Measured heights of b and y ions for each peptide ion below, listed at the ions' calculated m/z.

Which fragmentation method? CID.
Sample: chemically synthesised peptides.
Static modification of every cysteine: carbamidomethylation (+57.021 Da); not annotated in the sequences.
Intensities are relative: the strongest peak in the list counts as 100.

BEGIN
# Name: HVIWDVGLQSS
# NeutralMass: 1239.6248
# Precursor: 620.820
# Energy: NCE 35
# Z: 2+
mass/charge  abundance    label
--------------------------------------
193.082      6            y(2)
237.135      2            b(2)
321.140      11           y(3)
326.166      1            b(5)++
350.219      6            b(3)
375.700      1            b(6)++
404.211      3            b(7)++
434.225      2            y(4)
460.753      24           b(8)++
491.246      20           y(5)
524.782      10           b(9)++
536.298      8            b(4)
568.298      100          b(10)++
590.314      9            y(6)
651.325      10           b(5)
705.341      7            y(7)
750.393      44           b(6)
807.415      16           b(7)
891.421      7            y(8)
920.499      30           b(8)
1004.505     1            y(9)
1048.557     32           b(9)
1103.573     1            y(10)
1135.589     1            b(10)
END

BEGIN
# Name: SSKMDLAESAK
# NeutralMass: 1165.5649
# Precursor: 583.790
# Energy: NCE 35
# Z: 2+
mass/charge  abundance    label
--------------------------------------
175.071      1            b(2)
218.150      2            y(2)
275.121      1            b(5)++
303.166      5            b(3)
305.182      12           y(3)
309.676      1            y(6)++
367.181      1            b(7)++
367.190      1            y(7)++
431.702      1            b(8)++
434.207      22           b(4)
434.225      22           y(4)
475.218      1            b(9)++
496.758      89           y(9)++
505.262      15           y(5)
510.737      1            b(10)++
540.274      18           y(10)++
549.234      15           b(5)
618.346      23           y(6)
662.318      7            b(6)
733.355      58           b(7)
733.373      58           y(7)
862.398      10           b(8)
864.413      100          y(8)
949.430      3            b(9)
992.508      8            y(9)
1020.467     7            b(10)
1079.540     1            y(10)
END

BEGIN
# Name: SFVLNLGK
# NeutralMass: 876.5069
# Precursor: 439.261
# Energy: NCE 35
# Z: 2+
mass/charge  abundance    label
--------------------------------------
147.113      1            y(1)
204.134      2            y(2)
216.134      1            y(4)++
235.108      48           b(2)
317.218      2            y(3)
322.211      4            y(6)++
334.176      19           b(3)
395.745      2            y(7)++
431.261      12           y(4)
447.260      2            b(4)
544.345      43           y(5)
561.303      1            b(5)
643.414      100          y(6)
674.387      1            b(6)
731.409      1            b(7)
790.482      1            y(7)
END

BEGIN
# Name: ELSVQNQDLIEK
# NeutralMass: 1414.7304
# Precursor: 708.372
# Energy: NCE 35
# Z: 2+
mass/charge  abundance    label
--------------------------------------
243.134      6            b(2)
276.155      49           y(2)
330.166      6            b(3)
373.208      1            y(6)++
389.239      43           y(3)
429.234      5            b(4)
430.230      2            y(7)++
494.259      23           y(8)++
502.324      18           y(4)
543.793      17           y(9)++
557.293      9            b(5)
587.309      54           y(10)++
617.350      35           y(5)
643.851      4            y(11)++
671.336      5            b(6)
745.409      24           y(6)
799.394      4            b(7)
859.452      93           y(7)
914.421      7            b(8)
987.511      100          y(8)
1027.505     13           b(9)
1086.579     21           y(9)
1140.589     27           b(10)
1173.611     36           y(10)
1269.632     9            b(11)
1286.695     1            y(11)
END

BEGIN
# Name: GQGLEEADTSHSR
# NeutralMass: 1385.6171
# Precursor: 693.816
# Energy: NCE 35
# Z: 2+
mass/charge  abundance    label
--------------------------------------
243.109      12           b(3)
262.151      14           y(2)
356.193      9            b(4)
387.180      1            y(7)++
399.210      16           y(3)
485.235      7            b(5)
486.242      32           y(4)
516.223      9            y(9)++
572.765      17           y(10)++
587.290      77           y(5)
601.276      100          y(11)++
606.760      2            b(12)++
614.278      9            b(6)
665.305      16           y(12)++
685.315      56           b(7)
702.317      48           y(6)
773.354      72           y(7)
800.342      24           b(8)
901.390      9            b(9)
902.396      95           y(8)
988.422      5            b(10)
1031.439     98           y(9)
1125.481     18           b(11)
1144.523     6            y(10)
1201.544     35           y(11)
1212.513     7            b(12)
END

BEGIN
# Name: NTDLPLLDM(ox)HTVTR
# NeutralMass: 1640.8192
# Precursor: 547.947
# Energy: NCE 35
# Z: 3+
mass/charge  abundance    label
--------------------------------------
175.119      4            y(1)
188.121      5            y(3)++
216.098      11           b(2)
276.167      2            y(2)
307.174      1            y(5)++
331.125      7            b(3)
375.235      3            y(3)
380.692      16           y(6)++
438.206      8            y(7)++
444.209      11           b(4)
476.283      8            y(4)
494.748      7            y(8)++
551.290      1            y(9)++
583.779      3            b(10)++
599.816      100          y(10)++
613.342      5            y(5)
634.303      7            b(11)++
654.346      2            b(6)
656.358      31           y(11)++
713.872      89           y(12)++
734.361      7            b(13)++
760.377      2            y(6)
764.395      32           y(13)++
767.430      14           b(7)
875.404      1            y(7)
882.457      7            b(8)
1311.709     1            y(11)
END

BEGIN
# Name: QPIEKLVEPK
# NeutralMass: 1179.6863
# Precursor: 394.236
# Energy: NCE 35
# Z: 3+
mass/charge  abundance    label
--------------------------------------
147.113      4            y(1)
187.108      4            y(3)++
226.119      5            b(2)
236.642      9            y(4)++
244.166      51           y(2)
293.184      29           y(5)++
339.203      1            b(3)
355.216      13           b(6)++
357.231      43           y(6)++
373.208      45           y(3)
404.750      1            b(7)++
421.753      100          y(7)++
468.245      3            b(4)
469.271      16           b(8)++
472.277      92           y(4)
478.295      32           y(8)++
517.798      14           b(9)++
585.361      9            y(5)
596.340      2            b(5)
709.424      1            b(6)
713.456      1            y(6)
937.535      1            b(8)
END

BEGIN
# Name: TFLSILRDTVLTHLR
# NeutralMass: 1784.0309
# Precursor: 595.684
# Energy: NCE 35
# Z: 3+
mass/charge  abundance    label
--------------------------------------
175.119      1            y(1)
213.135      2            y(3)++
249.123      10           b(2)
263.658      2            y(4)++
288.203      2            y(2)
320.200      4            y(5)++
362.207      3            b(3)
369.735      3            y(6)++
416.258      2            b(7)++
420.259      3            y(7)++
425.262      6            y(3)
449.239      4            b(4)
473.771      5            b(8)++
477.772      2            y(8)++
524.295      10           b(9)++
526.310      15           y(4)
555.823      9            y(9)++
562.324      12           b(5)
573.830      17           b(10)++
612.365      12           y(10)++
630.372      2            b(11)++
639.394      18           y(5)
668.907      13           y(11)++
675.408      2            b(6)
712.423      52           y(12)++
738.462      6            y(6)
749.425      3            b(13)++
768.965      100          y(13)++
805.967      3            b(14)++
831.509      3            b(7)
839.510      2            y(7)
842.499      4            y(14)++
946.536      4            b(8)
954.537      1            y(8)
1047.583     2            b(9)
1110.638     1            y(9)
1146.652     3            b(10)
1259.736     1            b(11)
1360.783     1            b(12)
END